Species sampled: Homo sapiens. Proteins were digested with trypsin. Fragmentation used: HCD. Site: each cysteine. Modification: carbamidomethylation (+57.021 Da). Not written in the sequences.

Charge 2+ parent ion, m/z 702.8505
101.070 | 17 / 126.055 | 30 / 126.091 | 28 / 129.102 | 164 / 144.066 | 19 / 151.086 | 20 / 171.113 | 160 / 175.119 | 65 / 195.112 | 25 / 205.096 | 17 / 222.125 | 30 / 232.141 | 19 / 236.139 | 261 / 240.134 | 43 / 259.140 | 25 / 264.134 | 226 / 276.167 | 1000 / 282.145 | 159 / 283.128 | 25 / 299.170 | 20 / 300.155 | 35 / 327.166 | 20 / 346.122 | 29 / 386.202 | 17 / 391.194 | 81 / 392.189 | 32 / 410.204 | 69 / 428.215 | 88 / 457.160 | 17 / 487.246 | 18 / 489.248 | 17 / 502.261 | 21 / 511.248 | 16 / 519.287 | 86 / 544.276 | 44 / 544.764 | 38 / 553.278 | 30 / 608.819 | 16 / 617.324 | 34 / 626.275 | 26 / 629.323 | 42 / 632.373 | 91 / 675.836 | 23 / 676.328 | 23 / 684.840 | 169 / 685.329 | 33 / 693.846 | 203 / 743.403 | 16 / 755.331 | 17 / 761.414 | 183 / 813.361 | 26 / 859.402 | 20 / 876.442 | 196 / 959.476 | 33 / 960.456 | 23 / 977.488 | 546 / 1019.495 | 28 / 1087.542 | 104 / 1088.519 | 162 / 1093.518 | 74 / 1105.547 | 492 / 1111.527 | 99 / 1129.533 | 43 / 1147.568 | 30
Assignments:
* 175.119 = y1
* 276.167 = y2
* 391.194 = y3
* 519.287 = y4
* 632.373 = y5
* 761.414 = y6
* 876.442 = y7
* 977.488 = y8
* 489.248 = y8++
* 1105.547 = y9
* 553.278 = y9++
* 617.324 = y10++
* 300.155 = b2
* 428.215 = b3
* 1129.533 = b9
* 259.140 = y2-NH3
* 502.261 = y4-NH3
* 743.403 = y6-H2O
* 959.476 = y8-H2O
* 960.456 = y8-NH3
* 1087.542 = y9-H2O
* 1088.519 = y9-NH3
* 544.276 = y9-H2O++
* 544.764 = y9-NH3++
* 282.145 = b2-H2O
* 283.128 = b2-NH3
* 410.204 = b3-H2O
* 511.248 = b4-H2O
* 626.275 = b5-H2O
* 1111.527 = b9-H2O
* 144.066 = a1
* 693.846 = precursor-H2O++
* 346.122 = int TDE
* 101.070 = immonium Q
Interpretation: (+42.01)-EKQTDEIKDTR
Conf.: firm, 99%
Modified residues: acetylation on the N-terminus
Elemental formula: C57H97N17O24
Theoretical neutral mass: 1403.6892 Da
Protein: Alpha-S1-casein (CSN1S1, P47710)
Position in protein: 58-68
Measured neutral mass: 1403.686 Da